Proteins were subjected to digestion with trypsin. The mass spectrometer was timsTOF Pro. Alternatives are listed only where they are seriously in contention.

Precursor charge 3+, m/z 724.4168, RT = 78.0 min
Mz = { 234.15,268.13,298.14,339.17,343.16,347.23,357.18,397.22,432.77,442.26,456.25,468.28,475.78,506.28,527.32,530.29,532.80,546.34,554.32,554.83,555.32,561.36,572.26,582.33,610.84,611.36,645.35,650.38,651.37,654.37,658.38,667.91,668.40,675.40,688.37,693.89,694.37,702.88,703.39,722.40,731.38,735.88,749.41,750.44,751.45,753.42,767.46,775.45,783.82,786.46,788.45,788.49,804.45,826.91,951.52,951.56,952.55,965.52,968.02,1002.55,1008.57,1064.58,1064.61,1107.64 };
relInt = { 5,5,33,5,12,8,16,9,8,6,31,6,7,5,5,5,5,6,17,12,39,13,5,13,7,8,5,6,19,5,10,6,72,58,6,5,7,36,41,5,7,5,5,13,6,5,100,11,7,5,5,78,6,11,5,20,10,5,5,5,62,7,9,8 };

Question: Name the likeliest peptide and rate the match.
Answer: VIVNEIVPAEVGYLNTIISK
Posterior probability: 99%
Alternatives: -

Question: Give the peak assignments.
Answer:
347.23,y3
561.36,y5
675.40,y6
788.49,y7
951.56,y8
1008.57,y9
1107.64,y10
554.32,y10^2
654.37,y12^2
702.88,y13^2
555.32,b5
668.40,b6
767.46,b7
1064.61,b10
658.38,y6-NH3
645.35,y12-H2O^2
693.89,y13-H2O^2
694.37,y13-NH3^2
650.38,b6-H2O
651.37,b6-NH3
750.44,b7-NH3
527.32,a5
298.14,int(PAE)
339.17,int(NEI-H2O)
343.16,int(VNE)
357.18,int(NEI)
456.25,int(IVNE)
703.39,y13^2 M+1

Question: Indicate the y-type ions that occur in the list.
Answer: y3, y5, y6, y7, y8, y9, y10, y12 and y13.